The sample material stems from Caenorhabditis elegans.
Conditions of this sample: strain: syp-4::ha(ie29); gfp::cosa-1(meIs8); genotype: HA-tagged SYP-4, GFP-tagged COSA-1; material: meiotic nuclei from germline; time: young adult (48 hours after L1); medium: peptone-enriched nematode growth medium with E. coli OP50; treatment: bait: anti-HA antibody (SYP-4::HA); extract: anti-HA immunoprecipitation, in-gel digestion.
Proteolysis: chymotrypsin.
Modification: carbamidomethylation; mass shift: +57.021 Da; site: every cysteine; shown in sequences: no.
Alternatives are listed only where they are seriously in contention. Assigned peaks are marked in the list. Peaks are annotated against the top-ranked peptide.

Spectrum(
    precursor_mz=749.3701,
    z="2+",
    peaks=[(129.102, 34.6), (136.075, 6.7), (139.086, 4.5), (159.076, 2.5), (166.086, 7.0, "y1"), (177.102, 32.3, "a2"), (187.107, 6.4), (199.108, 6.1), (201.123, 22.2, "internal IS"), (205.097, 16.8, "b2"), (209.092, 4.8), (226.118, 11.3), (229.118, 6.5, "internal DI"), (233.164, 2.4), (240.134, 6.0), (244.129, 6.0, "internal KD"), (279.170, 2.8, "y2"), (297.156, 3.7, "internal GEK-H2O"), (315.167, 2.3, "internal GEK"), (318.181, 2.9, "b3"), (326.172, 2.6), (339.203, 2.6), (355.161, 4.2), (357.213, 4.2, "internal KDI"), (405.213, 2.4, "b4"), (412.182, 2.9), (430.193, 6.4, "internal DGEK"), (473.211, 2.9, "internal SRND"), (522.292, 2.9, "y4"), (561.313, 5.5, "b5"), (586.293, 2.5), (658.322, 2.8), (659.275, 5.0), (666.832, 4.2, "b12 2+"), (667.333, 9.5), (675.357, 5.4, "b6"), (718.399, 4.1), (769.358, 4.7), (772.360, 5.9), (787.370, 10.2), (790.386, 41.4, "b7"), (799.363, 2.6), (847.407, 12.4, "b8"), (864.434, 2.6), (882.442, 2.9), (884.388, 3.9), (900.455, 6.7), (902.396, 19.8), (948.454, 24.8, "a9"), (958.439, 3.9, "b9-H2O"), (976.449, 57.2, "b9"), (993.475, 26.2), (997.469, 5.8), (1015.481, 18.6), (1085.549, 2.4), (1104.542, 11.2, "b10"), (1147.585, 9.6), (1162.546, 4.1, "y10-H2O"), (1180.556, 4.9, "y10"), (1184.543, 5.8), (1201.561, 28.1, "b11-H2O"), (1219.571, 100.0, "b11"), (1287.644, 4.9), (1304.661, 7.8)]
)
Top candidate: GFISRNDGEKDIF (firm)
PTMs: none | Error: -0.2 ppm | Share of listed intensity explained: 62% | Bonds covered: 11 of 12 | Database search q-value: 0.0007 | Observed mass: 1496.726 Da | Order taken from the database: G1-F2